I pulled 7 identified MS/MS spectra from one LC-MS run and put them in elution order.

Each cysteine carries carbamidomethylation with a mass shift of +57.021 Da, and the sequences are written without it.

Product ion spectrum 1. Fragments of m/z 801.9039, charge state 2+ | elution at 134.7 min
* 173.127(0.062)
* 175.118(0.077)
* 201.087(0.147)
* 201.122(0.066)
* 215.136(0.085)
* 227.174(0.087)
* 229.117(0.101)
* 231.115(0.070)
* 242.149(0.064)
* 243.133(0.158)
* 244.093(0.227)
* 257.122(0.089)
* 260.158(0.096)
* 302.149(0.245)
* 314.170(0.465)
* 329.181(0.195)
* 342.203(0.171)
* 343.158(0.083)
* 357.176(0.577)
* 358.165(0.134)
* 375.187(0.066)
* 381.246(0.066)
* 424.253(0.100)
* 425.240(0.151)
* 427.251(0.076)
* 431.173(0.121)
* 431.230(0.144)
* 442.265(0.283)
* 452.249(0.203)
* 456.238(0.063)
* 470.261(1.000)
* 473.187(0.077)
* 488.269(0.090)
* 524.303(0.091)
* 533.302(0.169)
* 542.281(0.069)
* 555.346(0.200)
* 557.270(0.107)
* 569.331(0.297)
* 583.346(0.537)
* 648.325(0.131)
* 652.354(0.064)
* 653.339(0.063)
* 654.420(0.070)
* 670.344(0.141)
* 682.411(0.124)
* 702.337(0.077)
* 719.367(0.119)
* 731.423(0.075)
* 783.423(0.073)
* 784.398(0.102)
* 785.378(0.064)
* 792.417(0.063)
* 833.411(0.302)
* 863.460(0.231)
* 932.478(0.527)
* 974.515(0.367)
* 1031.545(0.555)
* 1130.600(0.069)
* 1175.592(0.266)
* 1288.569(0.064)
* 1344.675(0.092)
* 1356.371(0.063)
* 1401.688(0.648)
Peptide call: IEDDVVVNADGTVTR
ID confidence: 0.99
Bond coverage: 10 of 14; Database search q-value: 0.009; Residues whose order the peaks leave open: I1-E2, G11-T14
Peak annotations: {"175.118": "y1", "215.136": "a2", "243.133": "b2", "244.093": "int(ADG)", "314.170": "int(DVV)", "358.165": "b3", "473.187": "b4", "533.302": "y5", "648.325": "y6", "702.337": "y7-NH3", "719.367": "y7", "833.411": "y8", "932.478": "y9", "1031.545": "y10", "1130.600": "y11"}

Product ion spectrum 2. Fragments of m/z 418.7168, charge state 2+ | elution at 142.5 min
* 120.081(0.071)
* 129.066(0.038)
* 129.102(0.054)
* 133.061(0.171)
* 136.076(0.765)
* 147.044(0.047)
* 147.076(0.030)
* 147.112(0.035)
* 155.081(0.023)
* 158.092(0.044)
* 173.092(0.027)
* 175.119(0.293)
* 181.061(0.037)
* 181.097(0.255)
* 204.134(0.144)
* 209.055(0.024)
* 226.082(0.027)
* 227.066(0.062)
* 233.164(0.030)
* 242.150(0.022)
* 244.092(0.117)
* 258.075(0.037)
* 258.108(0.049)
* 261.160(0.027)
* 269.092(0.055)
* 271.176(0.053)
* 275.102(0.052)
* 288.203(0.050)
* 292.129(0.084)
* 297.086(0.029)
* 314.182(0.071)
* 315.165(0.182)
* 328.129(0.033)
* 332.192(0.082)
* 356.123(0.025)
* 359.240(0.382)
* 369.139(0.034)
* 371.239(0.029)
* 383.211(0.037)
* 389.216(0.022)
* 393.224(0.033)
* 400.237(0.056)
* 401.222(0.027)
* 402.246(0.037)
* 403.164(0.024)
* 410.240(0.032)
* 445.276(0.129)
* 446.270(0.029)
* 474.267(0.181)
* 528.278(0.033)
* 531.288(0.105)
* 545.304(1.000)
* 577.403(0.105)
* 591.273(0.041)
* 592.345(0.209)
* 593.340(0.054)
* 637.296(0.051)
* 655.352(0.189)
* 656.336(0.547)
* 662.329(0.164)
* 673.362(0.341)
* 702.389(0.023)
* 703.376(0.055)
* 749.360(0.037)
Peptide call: YQADALR
ID confidence: 0.98
Bond coverage: 6 of 6; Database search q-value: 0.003; Residues whose order the peaks leave open: none
Peak annotations: {"136.076": "Y immonium", "158.092": "y1-NH3", "175.119": "y1", "258.108": "int(ADA)", "271.176": "y2-NH3", "275.102": "b2-NH3", "288.203": "y2", "292.129": "b2", "359.240": "y3", "474.267": "y4", "528.278": "y5-NH3", "545.304": "y5", "655.352": "y6-H2O", "656.336": "y6-NH3", "673.362": "y6"}

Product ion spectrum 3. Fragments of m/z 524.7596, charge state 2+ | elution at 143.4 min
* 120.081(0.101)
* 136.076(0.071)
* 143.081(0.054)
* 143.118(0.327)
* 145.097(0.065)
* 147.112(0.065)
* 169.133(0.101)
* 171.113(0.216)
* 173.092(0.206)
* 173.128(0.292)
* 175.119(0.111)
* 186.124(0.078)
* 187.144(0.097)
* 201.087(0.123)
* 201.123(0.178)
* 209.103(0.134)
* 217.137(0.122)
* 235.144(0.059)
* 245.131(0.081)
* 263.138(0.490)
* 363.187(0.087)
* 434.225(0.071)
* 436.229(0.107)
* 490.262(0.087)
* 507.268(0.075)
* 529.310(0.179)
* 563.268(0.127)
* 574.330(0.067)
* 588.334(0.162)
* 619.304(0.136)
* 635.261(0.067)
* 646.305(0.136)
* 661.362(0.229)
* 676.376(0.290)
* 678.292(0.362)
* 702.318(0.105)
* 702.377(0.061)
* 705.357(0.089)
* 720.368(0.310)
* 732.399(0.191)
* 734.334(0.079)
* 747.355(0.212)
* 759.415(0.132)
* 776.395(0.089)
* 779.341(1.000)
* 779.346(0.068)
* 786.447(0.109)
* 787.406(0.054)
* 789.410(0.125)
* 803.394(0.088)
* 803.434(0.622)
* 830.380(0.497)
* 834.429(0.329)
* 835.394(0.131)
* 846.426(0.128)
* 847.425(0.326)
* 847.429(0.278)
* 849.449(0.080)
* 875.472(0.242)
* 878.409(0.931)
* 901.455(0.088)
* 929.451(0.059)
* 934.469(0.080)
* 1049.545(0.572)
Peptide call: GIVTDEASEK
ID confidence: 0.95
Bond coverage: 7 of 9; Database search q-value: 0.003; Residues whose order the peaks leave open: G1-I2, S8-E9
Peak annotations: {"143.118": "a2", "147.112": "y1", "171.113": "b2", "363.187": "y3", "434.225": "y4", "563.268": "y5", "678.292": "y6", "779.341": "y7", "878.409": "y8"}

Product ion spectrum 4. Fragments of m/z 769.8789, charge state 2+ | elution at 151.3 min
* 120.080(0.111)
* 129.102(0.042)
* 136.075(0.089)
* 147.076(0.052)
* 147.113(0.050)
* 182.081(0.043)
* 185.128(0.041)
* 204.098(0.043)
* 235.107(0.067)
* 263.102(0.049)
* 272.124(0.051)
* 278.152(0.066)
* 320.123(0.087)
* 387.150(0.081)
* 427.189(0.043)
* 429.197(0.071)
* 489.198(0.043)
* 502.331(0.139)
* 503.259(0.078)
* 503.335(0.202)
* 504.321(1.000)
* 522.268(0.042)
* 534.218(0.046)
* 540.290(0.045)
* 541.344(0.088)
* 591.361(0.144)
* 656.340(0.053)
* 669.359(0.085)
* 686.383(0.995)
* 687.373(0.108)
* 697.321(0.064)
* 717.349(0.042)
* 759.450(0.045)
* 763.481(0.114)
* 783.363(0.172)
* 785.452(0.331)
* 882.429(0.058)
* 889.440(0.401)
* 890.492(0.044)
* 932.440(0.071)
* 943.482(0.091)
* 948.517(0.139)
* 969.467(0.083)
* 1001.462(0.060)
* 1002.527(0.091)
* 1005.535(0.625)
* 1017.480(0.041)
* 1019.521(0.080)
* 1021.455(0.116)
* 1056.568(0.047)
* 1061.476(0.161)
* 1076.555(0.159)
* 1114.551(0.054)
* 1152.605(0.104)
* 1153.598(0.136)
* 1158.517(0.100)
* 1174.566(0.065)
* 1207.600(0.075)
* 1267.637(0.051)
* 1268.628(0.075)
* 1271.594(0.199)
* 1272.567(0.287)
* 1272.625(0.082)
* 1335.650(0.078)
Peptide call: GDVDFGYVPNNTIK
ID confidence: 0.99
Bond coverage: 7 of 13; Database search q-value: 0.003; Residues whose order the peaks leave open: G1-V3, P9-I13
Peak annotations: {"120.080": "F immonium", "129.102": "y1-H2O", "136.075": "Y immonium", "147.113": "y1", "272.124": "b3", "320.123": "int(DFG)", "387.150": "b4", "534.218": "b5", "669.359": "y6-NH3", "686.383": "y6", "785.452": "y7", "948.517": "y8", "1005.535": "y9", "1152.605": "y10", "1153.598": "y10 isotope", "1267.637": "y11"}

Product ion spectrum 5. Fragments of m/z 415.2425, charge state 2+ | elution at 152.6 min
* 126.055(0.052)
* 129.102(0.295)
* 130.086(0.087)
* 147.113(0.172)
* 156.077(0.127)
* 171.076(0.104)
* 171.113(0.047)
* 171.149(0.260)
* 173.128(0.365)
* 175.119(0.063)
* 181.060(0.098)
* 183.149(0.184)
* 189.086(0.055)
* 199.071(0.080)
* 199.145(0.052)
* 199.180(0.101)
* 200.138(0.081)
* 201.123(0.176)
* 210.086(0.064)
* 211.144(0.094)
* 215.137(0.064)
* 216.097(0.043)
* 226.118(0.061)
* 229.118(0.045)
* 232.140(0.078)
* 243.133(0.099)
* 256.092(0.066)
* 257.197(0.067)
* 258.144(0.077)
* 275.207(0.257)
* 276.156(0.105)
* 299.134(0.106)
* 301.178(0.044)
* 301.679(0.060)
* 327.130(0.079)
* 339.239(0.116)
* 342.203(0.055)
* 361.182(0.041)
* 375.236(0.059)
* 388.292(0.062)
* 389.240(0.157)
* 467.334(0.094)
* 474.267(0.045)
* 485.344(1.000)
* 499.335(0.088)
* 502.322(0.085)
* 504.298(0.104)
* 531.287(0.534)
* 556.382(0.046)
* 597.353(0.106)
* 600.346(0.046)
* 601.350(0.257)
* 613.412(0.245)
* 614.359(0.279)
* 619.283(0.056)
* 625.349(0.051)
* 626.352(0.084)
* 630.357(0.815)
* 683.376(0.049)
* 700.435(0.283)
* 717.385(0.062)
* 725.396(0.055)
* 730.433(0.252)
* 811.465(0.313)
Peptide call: ESGAPIKK
ID confidence: 0.99
Bond coverage: 6 of 7; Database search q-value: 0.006; Residues whose order the peaks leave open: S2-G3
Peak annotations: {"129.102": "y1-H2O", "130.086": "y1-NH3", "147.113": "y1", "189.086": "a2", "199.071": "b2-H2O", "216.097": "int(SGA)", "226.118": "int(GAP)", "256.092": "b3-H2O", "257.197": "y2-H2O", "275.207": "y2", "327.130": "b4-H2O", "339.239": "int(PIK)", "388.292": "y3", "467.334": "y4-H2O", "485.344": "y4", "556.382": "y5", "683.376": "b7", "700.435": "y7"}

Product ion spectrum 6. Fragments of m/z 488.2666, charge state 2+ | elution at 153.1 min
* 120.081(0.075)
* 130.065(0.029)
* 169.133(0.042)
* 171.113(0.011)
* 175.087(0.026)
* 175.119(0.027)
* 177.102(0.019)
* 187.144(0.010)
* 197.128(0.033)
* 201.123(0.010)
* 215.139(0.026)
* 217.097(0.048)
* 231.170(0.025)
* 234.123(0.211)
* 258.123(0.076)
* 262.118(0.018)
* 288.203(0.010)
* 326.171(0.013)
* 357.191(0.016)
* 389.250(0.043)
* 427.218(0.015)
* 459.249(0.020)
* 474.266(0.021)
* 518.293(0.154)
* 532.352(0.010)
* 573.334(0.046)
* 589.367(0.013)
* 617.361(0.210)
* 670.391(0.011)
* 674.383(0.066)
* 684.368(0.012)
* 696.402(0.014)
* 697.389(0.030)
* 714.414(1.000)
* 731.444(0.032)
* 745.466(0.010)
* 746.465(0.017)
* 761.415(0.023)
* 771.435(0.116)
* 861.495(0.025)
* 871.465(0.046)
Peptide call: NFPVETIR
ID confidence: 0.99
Bond coverage: 6 of 7; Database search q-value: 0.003; Residues whose order the peaks leave open: N1-F2
Peak annotations: {"120.081": "F immonium", "169.133": "int(PV-CO)", "175.119": "y1", "187.144": "int(TI-CO)", "197.128": "int(PV)", "215.139": "int(TI)", "234.123": "a2", "262.118": "b2", "288.203": "y2", "326.171": "int(PVE)", "389.250": "y3", "427.218": "int(PVET)", "518.293": "y4", "617.361": "y5", "696.402": "y6-H2O", "697.389": "y6-NH3", "714.414": "y6"}

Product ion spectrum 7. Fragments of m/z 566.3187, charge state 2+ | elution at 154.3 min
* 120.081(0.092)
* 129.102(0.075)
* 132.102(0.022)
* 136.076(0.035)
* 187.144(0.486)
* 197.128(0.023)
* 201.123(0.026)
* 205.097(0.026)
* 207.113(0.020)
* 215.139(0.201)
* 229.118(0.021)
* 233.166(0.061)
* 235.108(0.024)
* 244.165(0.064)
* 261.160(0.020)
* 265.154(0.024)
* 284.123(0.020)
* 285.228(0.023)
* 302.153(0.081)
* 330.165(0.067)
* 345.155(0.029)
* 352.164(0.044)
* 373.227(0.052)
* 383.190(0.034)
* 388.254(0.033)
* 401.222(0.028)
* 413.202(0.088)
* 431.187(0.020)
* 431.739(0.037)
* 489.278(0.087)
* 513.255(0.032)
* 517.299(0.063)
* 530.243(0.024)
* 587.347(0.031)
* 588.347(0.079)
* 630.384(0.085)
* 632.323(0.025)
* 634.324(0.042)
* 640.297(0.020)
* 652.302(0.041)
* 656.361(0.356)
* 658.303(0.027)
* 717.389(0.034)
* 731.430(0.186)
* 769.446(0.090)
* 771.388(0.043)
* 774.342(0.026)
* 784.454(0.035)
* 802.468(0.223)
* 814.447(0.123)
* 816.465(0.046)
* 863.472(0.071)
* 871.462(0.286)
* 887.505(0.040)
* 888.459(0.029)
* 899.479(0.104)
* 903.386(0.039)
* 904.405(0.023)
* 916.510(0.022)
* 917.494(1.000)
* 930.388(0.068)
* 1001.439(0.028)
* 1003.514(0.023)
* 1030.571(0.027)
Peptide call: TLDATLEQLK
ID confidence: 0.98
Bond coverage: 7 of 9; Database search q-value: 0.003; Residues whose order the peaks leave open: Q8-K10
Peak annotations: {"129.102": "y1-H2O", "187.144": "a2", "197.128": "b2-H2O", "201.123": "int(LD-CO)", "215.139": "b2", "229.118": "int(LD)", "330.165": "b3", "383.190": "b4-H2O", "388.254": "y3", "517.299": "y4", "630.384": "y5", "731.430": "y6", "784.454": "y7-H2O", "802.468": "y7", "899.479": "y8-H2O", "917.494": "y8", "1030.571": "y9"}

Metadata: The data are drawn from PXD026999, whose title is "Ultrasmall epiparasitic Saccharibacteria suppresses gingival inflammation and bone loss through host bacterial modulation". The sample is from Schaalia odontolytica. The study asks how association with the ultrasmall epibiont Saccharibacteria (TM7) changes its host bacterium Schaalia odontolytica XH001 and its ability to induce periodontal inflammation. Cell wall proteomes of XH001 cultures with and without the TM7 epibiont (5 biological replicates each) were compared by nanoLC-MS/MS. Enzyme used for proteolysis: trypsin. The measurements were made on Orbitrap Fusion.